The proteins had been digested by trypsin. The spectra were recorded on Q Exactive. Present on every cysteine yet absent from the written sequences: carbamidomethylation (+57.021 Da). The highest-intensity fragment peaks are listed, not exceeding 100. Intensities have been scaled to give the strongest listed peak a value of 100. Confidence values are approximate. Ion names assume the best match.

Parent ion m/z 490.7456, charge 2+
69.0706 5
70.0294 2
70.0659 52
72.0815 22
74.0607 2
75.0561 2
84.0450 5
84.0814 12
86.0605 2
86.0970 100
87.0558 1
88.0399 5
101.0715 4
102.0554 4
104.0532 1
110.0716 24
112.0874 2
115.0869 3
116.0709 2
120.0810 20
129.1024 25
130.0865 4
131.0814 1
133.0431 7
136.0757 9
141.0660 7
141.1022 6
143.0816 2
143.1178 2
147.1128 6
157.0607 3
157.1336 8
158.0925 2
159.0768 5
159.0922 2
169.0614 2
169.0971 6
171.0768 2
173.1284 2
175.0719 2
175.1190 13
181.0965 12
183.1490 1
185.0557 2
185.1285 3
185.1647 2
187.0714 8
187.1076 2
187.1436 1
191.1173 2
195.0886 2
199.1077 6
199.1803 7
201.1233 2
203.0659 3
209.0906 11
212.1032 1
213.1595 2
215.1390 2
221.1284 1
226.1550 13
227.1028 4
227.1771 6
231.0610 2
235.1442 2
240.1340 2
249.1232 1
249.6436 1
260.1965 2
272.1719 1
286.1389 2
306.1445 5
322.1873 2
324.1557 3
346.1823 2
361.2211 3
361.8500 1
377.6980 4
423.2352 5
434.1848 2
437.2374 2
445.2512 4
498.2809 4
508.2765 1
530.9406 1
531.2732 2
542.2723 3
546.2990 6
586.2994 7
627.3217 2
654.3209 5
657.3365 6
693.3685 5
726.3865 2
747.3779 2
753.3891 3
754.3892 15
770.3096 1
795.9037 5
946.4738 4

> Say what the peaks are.
immonium P 70.07 | immonium F 120.08 | y6 754.39 | y1 175.12 | b2-H2O 209.09 | immonium Y 136.08 | y4 586.30 | a2 199.11 | y5 657.34 | y3 423.24 | immonium E-H2O 84.05 | b3-H2O 306.14 | a1 102.06 | y6 2+ 377.70 | b2 227.10 | b3 324.16 | y2 322.19 | y1-NH3 158.09 | immonium T 74.06 | immonium R-NH3 112.09

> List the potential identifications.
EPPAYTFR 99%

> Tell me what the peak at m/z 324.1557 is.
m/z 324.1557 represents b3, namely the first 3 residues (EPP), charge 1+.

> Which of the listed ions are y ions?
y1, y2, y3, y4, y5 and y6.

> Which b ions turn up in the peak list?
b2 and b3.